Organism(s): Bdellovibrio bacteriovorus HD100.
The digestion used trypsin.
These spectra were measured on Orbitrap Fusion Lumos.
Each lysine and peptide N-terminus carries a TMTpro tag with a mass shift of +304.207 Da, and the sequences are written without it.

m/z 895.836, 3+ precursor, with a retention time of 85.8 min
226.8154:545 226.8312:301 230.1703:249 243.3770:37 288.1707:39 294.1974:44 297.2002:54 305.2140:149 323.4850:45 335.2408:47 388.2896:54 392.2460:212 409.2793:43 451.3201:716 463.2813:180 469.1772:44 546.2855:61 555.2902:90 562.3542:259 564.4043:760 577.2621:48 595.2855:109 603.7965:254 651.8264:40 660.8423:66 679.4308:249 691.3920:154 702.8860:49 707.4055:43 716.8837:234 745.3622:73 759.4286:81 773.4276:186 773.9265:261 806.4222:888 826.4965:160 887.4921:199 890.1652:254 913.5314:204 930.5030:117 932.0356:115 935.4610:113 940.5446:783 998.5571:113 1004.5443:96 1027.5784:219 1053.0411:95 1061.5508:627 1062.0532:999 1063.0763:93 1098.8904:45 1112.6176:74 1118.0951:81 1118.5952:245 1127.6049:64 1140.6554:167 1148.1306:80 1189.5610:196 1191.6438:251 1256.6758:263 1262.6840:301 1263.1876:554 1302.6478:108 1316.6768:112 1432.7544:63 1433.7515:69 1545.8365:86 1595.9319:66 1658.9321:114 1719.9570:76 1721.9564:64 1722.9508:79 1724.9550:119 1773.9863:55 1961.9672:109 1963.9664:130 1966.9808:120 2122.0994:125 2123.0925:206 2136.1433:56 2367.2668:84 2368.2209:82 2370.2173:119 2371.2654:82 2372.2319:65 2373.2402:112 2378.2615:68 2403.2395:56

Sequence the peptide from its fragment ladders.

The precursor ion (m/z 895.836, charge 3+) has a neutral mass of 2684.486 Da.

y series, read from the C-terminus, starting from water plus a proton (19.018):
y1 451.3201: +432.3023 = K(+304.21)
y2 564.4043: +113.0842 = L/I
y3 679.4308: +115.0265 = D
y4 826.4965: +147.0657 = F
y5 913.5314: +87.0349 = S
y6 1027.5784: +114.0470 = N
y7 1140.6554: +113.0770 = L/I
What is left from the last y ion to MH+: 1544.84 = an open gap

b fragments, read from the N-terminus, starting with one proton (1.007):
b1 392.2460: +391.2387 = S with the terminal +304.21
b2 463.2813: +71.0353 = A
b3 562.3542: +99.0729 = V
b4 691.3920: +129.0378 = E
b5 806.4222: +115.0302 = D
b6 935.4610: +129.0388 = E
b(n) 1432.7544: +497.2934 = an open gap
b(n) 1545.8365: +113.0821 = L/I
b(n) 1658.9321: +113.0956 = L/I
b(n) 2122.0994: +463.1673 = an open gap
(MH+ - H2O) less the final b ion: 545.38 = maybe K(+304.21) + L/I; order not shown

So far the sequence reads SAVEDE(497.2934 Da)LLNSFDLK, with masses in place of the unread parts. I and L are not distinguished.

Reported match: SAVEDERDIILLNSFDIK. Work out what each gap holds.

Gap 497.2934 -> RDII (497.296)
The peptide's calculated mass is 2684.488 Da.

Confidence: 99%
Assigned peaks: [(451.3201, "y1"), (564.4043, "y2"), (679.4308, "y3"), (826.4965, "y4"), (913.5314, "y5"), (1027.5784, "y6"), (1140.6554, "y7"), (940.5446, "y13^2+"), (392.2460, "b1"), (463.2813, "b2"), (562.3542, "b3"), (691.3920, "b4"), (806.4222, "b5"), (935.4610, "b6"), (546.2855, "b7^2+"), (603.7965, "b8^2+"), (1432.7544, "b10"), (716.8837, "b10^2+"), (1545.8365, "b11"), (773.4276, "b11^2+"), (1658.9321, "b12"), (930.5030, "b14^2+"), (2122.0994, "b16"), (1061.5508, "b16^2+"), (1118.0951, "b17^2+"), (932.0356, "y13-17^2+"), (1189.5610, "b8-17"), (595.2855, "b8-17^2+"), (1302.6478, "b9-17"), (651.8264, "b9-17^2+"), (1053.0411, "b16-17^2+"), (890.1652, "parent-17^3+"), (305.2140, "whole tag"), (773.9265, "b11^2+ 13C"), (1062.0532, "b16^2+ 13C"), (1433.7515, "b10 13C"), (2123.0925, "b16 13C")]